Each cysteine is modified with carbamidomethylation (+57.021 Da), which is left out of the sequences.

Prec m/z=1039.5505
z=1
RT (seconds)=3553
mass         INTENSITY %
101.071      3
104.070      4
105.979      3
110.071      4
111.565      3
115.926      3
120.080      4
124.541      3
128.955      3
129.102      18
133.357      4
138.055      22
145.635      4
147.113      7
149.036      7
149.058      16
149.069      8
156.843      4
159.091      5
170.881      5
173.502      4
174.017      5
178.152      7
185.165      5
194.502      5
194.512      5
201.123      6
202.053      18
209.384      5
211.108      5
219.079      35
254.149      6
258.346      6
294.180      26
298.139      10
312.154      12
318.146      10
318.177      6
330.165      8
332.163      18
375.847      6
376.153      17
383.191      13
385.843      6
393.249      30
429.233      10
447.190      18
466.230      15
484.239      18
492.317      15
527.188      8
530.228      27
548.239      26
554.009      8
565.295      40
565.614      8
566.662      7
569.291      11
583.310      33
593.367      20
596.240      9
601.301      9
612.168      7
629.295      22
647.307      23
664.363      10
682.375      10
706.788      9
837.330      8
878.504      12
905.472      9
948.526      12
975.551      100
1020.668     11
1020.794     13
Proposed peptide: AM(ox)LDTVVFK (prob. 99%)
PTMs: oxidation on M2 | Molecular formula: C47H78N10O14S | Precursor mass error: +1.2 ppm | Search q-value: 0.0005 | Source protein: 26S proteasome non-ATPase regulatory subunit 14 (PSMD14, O00487) | Location: 302-310 | Species: Homo sapiens | Observed mass: 1038.543 Da | Residues whose order the peaks leave open: A1-M2
Peak identities: {"imm(F)": 120.080, "y1-H2O": 129.102, "y1": 147.113, "b2": 219.079, "y2": 294.180, "internal-LDT-H2O": 312.154, "internal-LDT": 330.165, "b3": 332.163, "internal-M(ox)LD": 376.153, "b4-CH4SO": 383.191, "y3": 393.249, "internal-LDTV": 429.233, "b4": 447.190, "b5-CH4SO": 484.239, "y4": 492.317, "b5-H2O": 530.228, "b5": 548.239, "b6-CH4SO": 583.310, "y5": 593.367, "b6-H2O": 629.295, "b6": 647.307, "b7-CH4SO": 682.375, "prec-CH4SO": 975.551}

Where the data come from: The sample under study is from Homo sapiens. Sample conditions: strain: Jurkat; material: cells; health: T-cell acute lymphoblastic leukemia; treatment: lysis with Triton X-100; dose: 0.113% (w/v); detergent concentration: high relative to critical micelle concentration; extract: HLA class I immunoprecipitation (W6/32); fraction: pooled odd fractions. There was no protease digestion in this experiment. Instrument used: Orbitrap Fusion Lumos.